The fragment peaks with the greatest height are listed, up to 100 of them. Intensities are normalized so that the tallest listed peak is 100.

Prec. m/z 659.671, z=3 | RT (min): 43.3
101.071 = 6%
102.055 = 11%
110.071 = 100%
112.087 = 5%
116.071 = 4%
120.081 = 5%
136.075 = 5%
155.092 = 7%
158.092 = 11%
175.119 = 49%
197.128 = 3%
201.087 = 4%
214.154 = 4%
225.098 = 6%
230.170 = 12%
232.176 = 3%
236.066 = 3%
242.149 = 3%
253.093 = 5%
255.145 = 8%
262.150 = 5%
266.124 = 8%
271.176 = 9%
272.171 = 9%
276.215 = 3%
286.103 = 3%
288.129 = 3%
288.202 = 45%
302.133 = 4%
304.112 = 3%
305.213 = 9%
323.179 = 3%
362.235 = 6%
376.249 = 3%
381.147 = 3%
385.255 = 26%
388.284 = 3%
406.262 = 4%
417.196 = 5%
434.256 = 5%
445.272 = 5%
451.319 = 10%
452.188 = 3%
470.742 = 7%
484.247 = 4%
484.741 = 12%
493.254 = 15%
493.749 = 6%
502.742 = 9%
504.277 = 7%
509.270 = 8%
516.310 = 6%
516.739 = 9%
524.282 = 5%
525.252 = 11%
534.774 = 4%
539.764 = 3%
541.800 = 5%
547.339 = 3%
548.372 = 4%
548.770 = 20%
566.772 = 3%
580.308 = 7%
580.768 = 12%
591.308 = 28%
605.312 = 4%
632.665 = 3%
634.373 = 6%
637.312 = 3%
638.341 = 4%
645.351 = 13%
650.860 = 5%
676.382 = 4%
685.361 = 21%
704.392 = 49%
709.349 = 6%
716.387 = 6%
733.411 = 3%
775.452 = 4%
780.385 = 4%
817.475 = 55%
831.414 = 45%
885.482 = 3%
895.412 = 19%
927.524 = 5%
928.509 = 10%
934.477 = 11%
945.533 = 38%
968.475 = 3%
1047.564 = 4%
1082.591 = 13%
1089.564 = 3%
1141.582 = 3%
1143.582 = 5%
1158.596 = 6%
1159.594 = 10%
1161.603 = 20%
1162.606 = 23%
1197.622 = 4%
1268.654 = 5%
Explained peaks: H immonium at 110.071, y7 at 817.475, y1 at 175.119, y6 at 704.392, y2 at 288.202, b6-64 at 831.414, y8 at 945.533, y5 at 591.308, b6 at 895.412, b4-64 at 645.351, y9 at 1082.591, b8^2 at 580.768, y1-17 at 158.092, E immonium at 102.055, y8-17 at 928.509, cleaved tag at 305.213, b7^2 at 516.739, y2-17 at 271.176, internal-HQ at 266.124, b2 at 509.270, b3 at 580.308, y4 at 504.277, internal-DH-28 at 225.098, Q immonium at 101.071, b1 at 362.235, b5-64 at 716.387, b4 at 709.349, b3-64 at 516.310, R-17 immonium at 112.087, y9^2 at 541.800, internal-DH at 253.093, b2-64 at 445.272, y11 at 1268.654, y8-18 at 927.524, internal-LSSE at 417.196, y10 at 1197.622, b5 at 780.385, internal-AE at 201.087, internal-QI-28 at 214.154, prec-64^3 at 638.341, b9^2 at 637.312, internal-SSE at 304.112, internal-SSE-18 at 286.103, b7-64 at 968.475, internal-DHQ at 381.147, internal-ADHQ at 452.188, internal-QI at 242.149
Assignment: [TMTpro]-GM[Oxidation]AEADHQILSSEIR
How sure: high
Also possible: none
PTMs: a TMTpro tag on the N-terminus and oxidation on M2 | Elemental formula: C76[13C]7H138N22[15N]2O29S | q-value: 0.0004 | Measured neutral mass: 1975.991 Da | Residues the ladder does not order: S12-E13

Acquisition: Sample from Arabidopsis thaliana. Sample details: material: seedlings; medium: MS solid medium. Proteins were proteolysed with trypsin. MS/MS on Q Exactive HF, fragmentation by HCD.